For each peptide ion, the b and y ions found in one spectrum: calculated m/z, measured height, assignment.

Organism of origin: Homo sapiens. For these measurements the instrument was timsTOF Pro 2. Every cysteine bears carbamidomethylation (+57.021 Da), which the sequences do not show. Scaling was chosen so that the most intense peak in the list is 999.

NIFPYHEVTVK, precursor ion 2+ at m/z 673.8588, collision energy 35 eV
  228.134|355 b2
  246.181|188 y2
  347.229|114 y3
  375.203|907 b3
  446.297|276 y4
  472.255|210 b4
  575.340|228 y5
  712.399|311 y6
  772.378|171 b6
  875.462|223 y7
  901.420|53 b7
  972.515|999 y8
  1000.489|44 b8
  1101.536|118 b9
  1119.583|315 y9

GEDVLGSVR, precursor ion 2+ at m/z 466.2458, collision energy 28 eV
  274.187|110 y2
  302.098|436 b3
  361.219|156 y3
  401.167|173 b4
  418.241|339 y4
  514.251|93 b5
  531.325|999 y5
  630.393|329 y6
  745.420|349 y7

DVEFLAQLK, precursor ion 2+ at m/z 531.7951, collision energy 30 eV
  215.103|775 b2
  260.197|408 y2
  344.145|421 b3
  388.255|292 y3
  459.293|591 y4
  491.214|292 b4
  572.377|999 y5
  604.298|258 b5
  719.445|469 y6
  848.488|387 y7
  916.477|170 b8

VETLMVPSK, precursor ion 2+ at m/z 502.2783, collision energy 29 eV
  229.118|421 b2
  234.145|184 y2
  330.166|177 b3
  331.198|999 y3
  430.266|545 y4
  443.250|210 b4
  561.307|440 y5
  574.291|256 b5
  673.359|401 b6
  674.391|145 y6
  775.438|322 y7
  904.481|335 y8

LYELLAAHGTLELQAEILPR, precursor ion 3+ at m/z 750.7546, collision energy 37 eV
  272.172|242 y2
  385.256|737 y3
  406.197|262 b3
  456.253|504 b8²⁺
  498.340|504 y4
  519.281|767 b4
  627.382|999 y5
  632.365|353 b5
  698.420|646 y6
  703.403|272 b6
  712.893|111 b13²⁺
  776.922|474 b14²⁺
  809.949|454 y15²⁺
  826.478|252 y7
  866.491|232 y16²⁺
  923.033|353 y17²⁺
  987.555|424 y18²⁺
  1068.605|242 y9
  1069.086|515 y19²⁺
  1311.694|454 b12

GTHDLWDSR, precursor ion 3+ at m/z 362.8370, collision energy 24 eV
  262.151|311 y2
  262.627|307 b5²⁺
  296.135|307 b3
  355.666|377 b6²⁺
  377.178|999 y3
  411.162|434 b4
  464.717|215 y7²⁺
  524.246|105 b5
  563.257|175 y4
  676.341|153 y5
  710.326|193 b6

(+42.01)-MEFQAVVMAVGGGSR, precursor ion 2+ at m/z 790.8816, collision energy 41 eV
  303.101|506 b2
  319.172|64 y3
  376.194|203 y4
  433.215|356 y5
  450.169|382 b3
  532.284|593 y6
  578.228|237 b4
  603.321|145 y7
  649.265|999 b5
  734.361|547 y8
  748.333|233 b6
  833.430|489 y9
  847.402|83 b7
  932.498|213 y10
  1003.535|220 y11
  1131.594|77 y12

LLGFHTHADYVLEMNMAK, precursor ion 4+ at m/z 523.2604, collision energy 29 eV
  227.175|767 b2
  349.190|352 y3
  431.265|416 b4
  439.238|208 b8²⁺
  463.233|559 y4
  496.751|959 b9²⁺
  568.324|344 b5
  578.283|759 b10²⁺
  594.274|999 y5
  627.817|376 b11²⁺
  723.316|400 y6
  836.400|240 y7
  992.495|104 b9
  1155.558|80 b10
  1254.627|88 b11

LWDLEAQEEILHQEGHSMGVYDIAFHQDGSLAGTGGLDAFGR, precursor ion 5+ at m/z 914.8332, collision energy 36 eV
  232.140|747 y2
  300.171|284 b2
  339.682|747 y6²⁺
  368.193|673 y7²⁺
  379.209|389 y3
  396.704|599 y8²⁺
  415.198|978 b3
  447.227|999 y9²⁺
  450.246|652 y4
  475.738|999 y10²⁺
  511.257|631 y11²⁺
  528.282|589 b4
  565.273|263 y5
  657.324|263 b5
  678.357|515 y6
  728.361|252 b6
  735.378|294 y7
  792.400|494 y8
  856.420|242 b7
  893.448|231 y9
  938.950|652 y19²⁺
  950.469|294 y10
  964.961|326 b16²⁺
  1021.506|105 y11
  1053.006|105 y21²⁺
  1073.997|242 b18²⁺
  1134.538|221 y22²⁺
  1227.589|452 b10
  1278.644|473 y14
  1393.671|389 y15

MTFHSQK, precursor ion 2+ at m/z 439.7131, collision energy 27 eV
  233.095|260 b2
  275.171|170 y2
  362.203|369 y3
  499.262|999 y4
  517.223|128 b4
  604.255|133 b5
  646.331|213 y5
  732.313|62 b6
  747.378|374 y6

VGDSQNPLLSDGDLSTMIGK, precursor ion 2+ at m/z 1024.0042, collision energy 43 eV
  204.134|511 y2
  359.156|125 b4
  448.259|522 y4
  487.215|318 b5
  549.307|284 y5
  601.258|601 b6
  636.339|601 y6
  698.310|999 b7
  749.423|114 y7
  811.394|136 b8
  921.471|125 y9
  924.479|261 b9
  1011.511|465 b10
  1036.498|284 y10
  1123.530|272 y11
  1183.559|125 b12
  1446.751|136 y14

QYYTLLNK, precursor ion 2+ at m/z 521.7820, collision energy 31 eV
  261.156|688 y2
  292.129|94 b2
  374.240|787 y3
  455.193|181 b3
  487.324|481 y4
  556.240|59 b4
  588.372|999 y5
  669.324|108 b5
  751.435|879 y6
  782.408|49 b6
  896.451|64 b7
  914.498|94 y7

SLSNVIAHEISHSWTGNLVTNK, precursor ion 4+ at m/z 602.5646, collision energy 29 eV
  261.156|612 y2
  362.203|999 y3
  402.198|125 b4
  461.272|549 y4
  560.293|375 y10²⁺
  614.351|400 b6
  628.823|512 y11²⁺
  688.399|450 y6
  728.881|337 y13²⁺
  745.420|549 y7
  846.468|125 y8
  860.426|275 b16²⁺
  861.932|325 y15²⁺
  897.450|737 y16²⁺
  917.448|949 b17²⁺
  953.992|537 y17²⁺
  1064.573|137 b10
  1119.579|275 y10

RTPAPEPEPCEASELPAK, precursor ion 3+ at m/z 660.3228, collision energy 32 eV
  315.203|428 y3
  426.246|685 b4
  439.722|999 b8²⁺
  551.266|799 y10²⁺
  632.785|371 b11²⁺
  652.341|757 b6
  664.314|685 y12²⁺
  715.398|371 y7
  844.441|400 y8
  861.406|371 y16²⁺
  878.437|342 b8
  1004.472|357 y9